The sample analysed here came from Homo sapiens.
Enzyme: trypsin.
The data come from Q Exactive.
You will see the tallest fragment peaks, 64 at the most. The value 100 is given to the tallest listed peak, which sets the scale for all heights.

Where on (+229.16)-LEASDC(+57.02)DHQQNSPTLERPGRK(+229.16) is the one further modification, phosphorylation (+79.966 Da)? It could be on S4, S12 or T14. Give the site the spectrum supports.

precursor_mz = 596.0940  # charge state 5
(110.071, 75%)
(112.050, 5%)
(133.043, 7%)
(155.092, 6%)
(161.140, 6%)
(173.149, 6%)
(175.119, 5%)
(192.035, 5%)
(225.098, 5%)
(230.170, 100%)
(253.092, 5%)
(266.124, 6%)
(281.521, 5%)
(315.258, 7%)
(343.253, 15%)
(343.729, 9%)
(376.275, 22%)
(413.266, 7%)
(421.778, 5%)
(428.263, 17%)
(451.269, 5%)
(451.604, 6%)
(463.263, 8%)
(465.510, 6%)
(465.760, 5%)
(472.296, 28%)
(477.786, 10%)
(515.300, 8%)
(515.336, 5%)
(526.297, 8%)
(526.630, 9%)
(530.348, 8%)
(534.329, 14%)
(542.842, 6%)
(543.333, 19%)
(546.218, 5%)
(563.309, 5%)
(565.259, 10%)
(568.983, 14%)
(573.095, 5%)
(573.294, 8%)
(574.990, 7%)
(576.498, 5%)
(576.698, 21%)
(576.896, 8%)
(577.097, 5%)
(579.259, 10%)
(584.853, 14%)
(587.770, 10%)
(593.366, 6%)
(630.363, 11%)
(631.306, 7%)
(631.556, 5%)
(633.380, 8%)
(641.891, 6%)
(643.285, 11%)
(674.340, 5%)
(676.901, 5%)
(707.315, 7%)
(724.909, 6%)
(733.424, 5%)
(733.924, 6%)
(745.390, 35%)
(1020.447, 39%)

Site = S12; peptide = (+229.16)-LEASDC(+57.02)DHQQNS(+79.97)PTLERPGRK(+229.16). y9^3+ at 428.263, y8^2+ at 593.366 and y9^2+ at 641.891 can be explained by S12 but not by T14. The ion evidence from b9^2+ at 643.285, b5 at 745.390 and b7 at 1020.447 matches a modified S12 and not a modification on S4.

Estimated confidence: almost certain, 98%
Peak identities: 110.071 -> H immonium; 133.043 -> C(cam) immonium; 225.098 -> int. DH-28; 230.170 -> whole tag; 253.092 -> int. DH; 266.124 -> int. HQ; 281.521 -> y5^3+; 315.258 -> a1; 343.253 -> b1; 343.729 -> y4^2+; 376.275 -> y1; 413.266 -> y5-17^2+; 421.778 -> y5^2+; 428.263 -> y9^3+; 472.296 -> b2; 477.786 -> y6-17^2+; 515.336 -> a3; 534.329 -> y7-17^2+; 542.842 -> y7^2+; 543.333 -> b3; 576.498 -> prec-98^5+; 579.259 -> b8^2+; 584.853 -> y8-17^2+; 593.366 -> y8^2+; 630.363 -> b4; 633.380 -> y9-17^2+; 641.891 -> y9^2+; 643.285 -> b9^2+; 707.315 -> b10^2+; 733.424 -> y11-98^2+; 733.924 -> y11-98^2+ iso1; 745.390 -> b5; 1020.447 -> b7